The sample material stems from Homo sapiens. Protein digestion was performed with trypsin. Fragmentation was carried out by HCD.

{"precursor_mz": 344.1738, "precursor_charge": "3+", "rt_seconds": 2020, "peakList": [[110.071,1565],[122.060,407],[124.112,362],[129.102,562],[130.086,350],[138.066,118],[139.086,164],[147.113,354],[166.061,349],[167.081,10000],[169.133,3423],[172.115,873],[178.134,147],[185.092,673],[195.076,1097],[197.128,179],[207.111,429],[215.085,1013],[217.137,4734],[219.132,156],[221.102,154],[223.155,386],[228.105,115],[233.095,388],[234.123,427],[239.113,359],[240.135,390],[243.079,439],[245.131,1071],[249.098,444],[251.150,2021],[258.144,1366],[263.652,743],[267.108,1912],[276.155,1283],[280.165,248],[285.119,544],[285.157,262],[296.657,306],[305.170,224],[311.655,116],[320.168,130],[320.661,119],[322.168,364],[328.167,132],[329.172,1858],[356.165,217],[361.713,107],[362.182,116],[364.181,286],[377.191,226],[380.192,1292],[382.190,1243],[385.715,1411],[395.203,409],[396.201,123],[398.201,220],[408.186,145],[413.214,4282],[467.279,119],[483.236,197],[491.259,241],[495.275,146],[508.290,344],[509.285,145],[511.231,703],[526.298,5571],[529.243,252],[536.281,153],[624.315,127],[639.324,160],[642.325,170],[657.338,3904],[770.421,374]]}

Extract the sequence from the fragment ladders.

The precursor m/z of 344.1738 at charge 3+ translates to a neutral mass of 1029.500 Da.

With water plus a proton (19.018) as the starting point, the y ladder from the C-terminus reads:
y1 147.113: +128.095 = K
y2 276.155: +129.042 = E
y3 413.214: +137.059 = H
y4 526.298: +113.084 = L/I
y5 657.338: +131.040 = M
y6 770.421: +113.083 = L/I
Going from the last y ion to the whole peptide (MH+): 260.09 = maybe E + M; order not shown

So far the sequence reads [gap 260.09]LMLHEK, with masses in place of the unread parts. L stands for leucine or isoleucine, which have the same mass.

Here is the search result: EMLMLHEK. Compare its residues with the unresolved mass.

The gap of 260.09 is EM, calculated 260.083.
Its calculated mass is 1029.499 Da, and the precursor gives 1029.500.

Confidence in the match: 99%
Assigned peaks: 110.071 [imm H] | 129.102 [y1-H2O] | 130.086 [y1-NH3] | 147.113 [y1] | 207.111 [y3^2+] | 233.095 [a2] | 243.079 [b2-H2O] | 258.144 [y2-H2O] | 263.652 [y4^2+] | 276.155 [y2] | 320.168 [y5-H2O^2+] | 320.661 [y5-NH3^2+] | 329.172 [y5^2+] | 356.165 [b3-H2O] | 362.182 [internal LHE-H2O] | 380.192 [internal LHE] | 382.190 [internal MLH] | 385.715 [y6^2+] | 395.203 [y3-H2O] | 413.214 [y3] | 495.275 [internal LMLH] | 508.290 [y4-H2O] | 511.231 [internal MLHE] | 526.298 [y4] | 639.324 [y5-H2O] | 657.338 [y5] | 770.421 [y6]